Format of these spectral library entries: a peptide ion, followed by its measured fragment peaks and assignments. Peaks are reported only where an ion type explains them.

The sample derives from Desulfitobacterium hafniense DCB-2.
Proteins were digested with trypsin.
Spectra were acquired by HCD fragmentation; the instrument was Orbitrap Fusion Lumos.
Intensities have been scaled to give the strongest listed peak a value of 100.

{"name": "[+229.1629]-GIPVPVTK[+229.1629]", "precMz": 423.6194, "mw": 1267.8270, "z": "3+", "productMz": [169.135, 197.130, 230.172, 259.199, 287.194, 328.223, 337.229, 372.284, 376.279, 400.279, 459.316, 477.327, 497.333, 558.385, 568.406, 576.396, 596.401, 655.439, 673.450], "abundance": [24, 5, 13, 2, 19, 1, 1, 30, 14, 100, 1, 55, 10, 3, 14, 20, 25, 1, 19], "ann": ["internal-PV-CO", "internal-PV", "tag ion", "a1", "b1", "y4-H2O^2+", "y4^2+", "a2", "y1", "b2", "y2-H2O", "y2", "b3", "y3-H2O", "a4", "y3", "b4", "y4-H2O", "y4"]}
Conf.: 0.99

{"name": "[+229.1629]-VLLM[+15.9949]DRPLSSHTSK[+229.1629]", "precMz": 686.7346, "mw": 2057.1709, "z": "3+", "productMz": [110.072, 183.150, 211.145, 225.099, 230.171, 301.245, 329.241, 376.278, 414.330, 442.325, 463.311, 527.415, 543.314, 555.410, 564.359, 612.853, 621.365, 638.447, 665.402, 665.736, 701.418, 753.475, 788.451, 875.484, 1085.616], "abundance": [15, 5, 4, 4, 100, 50, 41, 16, 9, 38, 24, 9, 4, 22, 25, 5, 13, 6, 24, 51, 10, 15, 10, 12, 18], "ann": ["Imm-H", "internal-PL-CO", "internal-PL", "internal-SH", "tag ion", "a1", "b1", "y1", "a2", "b2", "y2", "a3", "y8^2+", "b3", "y3", "y9-NH3^2+", "y9^2+", "b4-CH4SO", "p-CH4SO^3+", "p-CH4SO^3+ iso1", "y4", "b5-CH4SO", "y5", "y6", "y8"]}
Conf.: 0.99

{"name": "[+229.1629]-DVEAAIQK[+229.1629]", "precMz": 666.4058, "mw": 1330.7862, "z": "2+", "productMz": [229.120, 230.172, 272.126, 300.157, 345.200, 371.194, 376.279, 416.274, 444.269, 486.328, 487.312, 504.339, 545.318, 573.313, 616.356, 617.424, 644.351, 657.401, 687.393, 688.461, 715.388, 759.499, 800.478, 828.473, 888.542, 956.532, 987.612], "abundance": [3, 100, 3, 3, 57, 3, 40, 21, 21, 3, 7, 36, 13, 56, 10, 23, 50, 3, 12, 24, 78, 23, 7, 38, 19, 17, 19], "ann": ["internal-VE", "tag ion", "internal-EAA", "internal-VEA", "b1", "internal-VEAA", "y1", "a2", "b2", "y2-H2O", "y2-NH3", "y2", "a3", "b3", "a4", "y3", "b4", "p-H2O^2+", "a5", "y4", "b5", "y5", "a6", "b6", "y6", "b7", "y7"]}
Conf.: 0.99

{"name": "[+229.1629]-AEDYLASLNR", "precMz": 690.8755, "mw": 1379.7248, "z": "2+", "productMz": [136.077, 158.094, 175.120, 230.172, 272.137, 273.214, 289.164, 301.210, 402.257, 430.253, 489.282, 545.281, 560.319, 673.404, 680.349, 681.869, 682.363, 708.345, 793.434, 821.429, 836.467, 892.467, 951.497, 961.488, 979.499, 1080.537], "abundance": [28, 11, 48, 100, 25, 19, 7, 18, 7, 16, 9, 93, 8, 8, 8, 7, 9, 77, 13, 54, 78, 38, 26, 26, 32, 19], "ann": ["Imm-Y", "y1-NH3", "y1", "tag ion", "y2-NH3", "a1", "y2", "b1", "a2", "b2", "y4", "b3", "y5", "y6", "a4", "p-H2O^2+", "p-NH3^2+", "b4", "a5", "b5", "y7", "b6", "y8", "b7-H2O", "b7", "y9"]}
Conf.: 0.99

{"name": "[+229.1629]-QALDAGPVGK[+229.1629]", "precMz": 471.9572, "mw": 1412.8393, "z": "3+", "productMz": [155.083, 159.078, 169.135, 187.073, 197.130, 229.120, 230.172, 254.152, 315.216, 330.237, 358.232, 376.280, 401.275, 429.270, 433.301, 514.360, 532.371, 542.355, 629.424, 640.356, 657.383, 686.446, 700.426, 728.421, 757.447, 767.432, 785.442], "abundance": [7, 1, 27, 1, 6, 2, 24, 1, 5, 5, 19, 17, 4, 33, 100, 3, 44, 15, 12, 1, 78, 4, 3, 19, 2, 4, 44], "ann": ["internal-GP", "internal-DA-CO", "internal-PV-CO", "internal-DA", "internal-PV", "internal-LD", "tag ion", "internal-GPV", "y4^2+", "a1", "b1", "y1", "a2", "b2", "y2", "a3", "y3", "b3", "y4", "b4-NH3", "b4", "y5", "a5", "b5", "a6", "b6-H2O", "b6"]}
Conf.: 0.99

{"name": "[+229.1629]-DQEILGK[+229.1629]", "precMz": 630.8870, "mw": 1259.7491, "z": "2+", "productMz": [230.172, 258.110, 345.200, 371.196, 376.279, 433.301, 445.265, 473.260, 546.386, 574.309, 602.304, 621.882, 622.376, 659.471, 687.394, 697.378, 715.389, 770.504, 788.515, 800.478, 828.474, 885.496, 898.563, 899.548, 916.575], "abundance": [70, 5, 50, 3, 20, 49, 14, 28, 45, 36, 100, 7, 7, 26, 20, 2, 61, 3, 14, 6, 34, 13, 3, 10, 21], "ann": ["tag ion", "internal-QE", "b1", "internal-QEI", "y1", "y2", "a2", "b2", "y3", "a3", "b3", "p-H2O^2+", "p-NH3^2+", "y4", "a4", "b4-H2O", "b4", "y5-H2O", "y5", "a5", "b5", "b6", "y6-H2O", "y6-NH3", "y6"]}
Conf.: 0.99